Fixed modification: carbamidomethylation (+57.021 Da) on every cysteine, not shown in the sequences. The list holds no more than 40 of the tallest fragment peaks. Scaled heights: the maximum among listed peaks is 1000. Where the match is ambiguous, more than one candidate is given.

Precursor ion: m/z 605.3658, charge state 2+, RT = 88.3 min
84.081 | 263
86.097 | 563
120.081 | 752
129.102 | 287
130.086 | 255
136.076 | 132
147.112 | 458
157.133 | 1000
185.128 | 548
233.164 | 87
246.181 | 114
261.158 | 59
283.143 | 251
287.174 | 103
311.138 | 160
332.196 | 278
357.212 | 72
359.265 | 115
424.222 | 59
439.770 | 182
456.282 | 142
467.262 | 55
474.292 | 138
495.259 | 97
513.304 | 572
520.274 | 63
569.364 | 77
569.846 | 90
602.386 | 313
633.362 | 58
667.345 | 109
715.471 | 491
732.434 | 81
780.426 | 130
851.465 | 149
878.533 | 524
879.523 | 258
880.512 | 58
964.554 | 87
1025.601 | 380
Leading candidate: ALFYIKDIVK
Confidence in the match: 0.99
Modifications: none | Chemical formula: C60H96N12O14 | Monoisotopic mass: 1208.7169 Da | Matched intensity: 91% | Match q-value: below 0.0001 | Source protein: Rieske [2Fe-2S] oxygenase (BATR1942_02845, A0ABM5LUR7) | Position in protein: 109-118 | Organism: Bacillus atrophaeus
Peak annotations: 147.112: y1 +K | 246.181: y2 +V | 359.265: y3 +I | 474.292: y4 +D | 602.386: y5 +K | 715.471: y6 +I | 878.533: y7 +Y | 439.770: y7^2 | 1025.601: y8 +F | 513.304: y8^2 | 569.846: y9^2 +L | 185.128: b2 +AL | 332.196: b3 +F | 495.259: b4 +Y | 851.465: b7 +IKD | 964.554: b8 +I | 129.102: y1-H2O | 130.086: y1-NH3 | 456.282: y4-H2O | 157.133: a2 | 467.262: a4 | 233.164: int. LF-CO | 261.158: int. LF | 283.143: int. FY-CO | 311.138: int. FY | 357.212: int. IKD | 424.222: int. LFY | 520.274: int. YIKD | 84.081: Imm-K-NH3 | 86.097: Imm-L/I | 120.081: Imm-F | 136.076: Imm-Y

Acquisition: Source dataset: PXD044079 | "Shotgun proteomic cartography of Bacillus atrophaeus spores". The analysed material came from Bacillus atrophaeus ATCC 9372. Sample details: strain: ATCC 9372; material: spores; extract: SDS-PAGE single band, trypsin digest. The digestion used trypsin. Analysis was carried out on Q Exactive HF.